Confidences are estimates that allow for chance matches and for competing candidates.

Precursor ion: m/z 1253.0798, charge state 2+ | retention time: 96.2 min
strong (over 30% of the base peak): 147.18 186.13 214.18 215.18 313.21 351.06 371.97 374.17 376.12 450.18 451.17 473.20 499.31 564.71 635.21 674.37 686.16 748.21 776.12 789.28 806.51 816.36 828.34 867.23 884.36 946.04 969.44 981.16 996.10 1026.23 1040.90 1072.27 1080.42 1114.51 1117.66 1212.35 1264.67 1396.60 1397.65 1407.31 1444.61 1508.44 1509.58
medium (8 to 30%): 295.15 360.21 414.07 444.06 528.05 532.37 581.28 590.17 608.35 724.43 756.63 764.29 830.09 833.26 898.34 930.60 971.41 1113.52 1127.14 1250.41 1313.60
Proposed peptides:
1) MDLFLGVAM(ox)DPDAEGVYTTGTSAK (prob. 85%)
2) something unlisted (prob. 15%)
Theoretical neutral mass: 2504.1451 Da | Matched intensity: 15% | Source protein: Uncharacterized protein (HMPREF0389_00797, D6GQ22) | Residues: 261-284 | Order not fixed by the main ion series: M1-L3, F4-V7, P11-A13, E14-V16, Y17-A23
Explained peaks: y1 147.18, b3 360.21, y15^2 756.63, b7 776.12, y8 828.34, y16^2 830.09, y11 1113.52, y14 1396.60, y14 iso1 1397.65

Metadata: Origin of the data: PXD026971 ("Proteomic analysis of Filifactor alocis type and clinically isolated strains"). This one is from Filifactor alocis. Experimental condition: material: cells; medium: fastidious anaerobe agar; time: 3 days; extract: tryptic digest (PreOmics iST). Protease used: trypsin. Data were collected with HCD fragmentation on Orbitrap Fusion. MS2 resolution: low (0.5 m/z tolerance).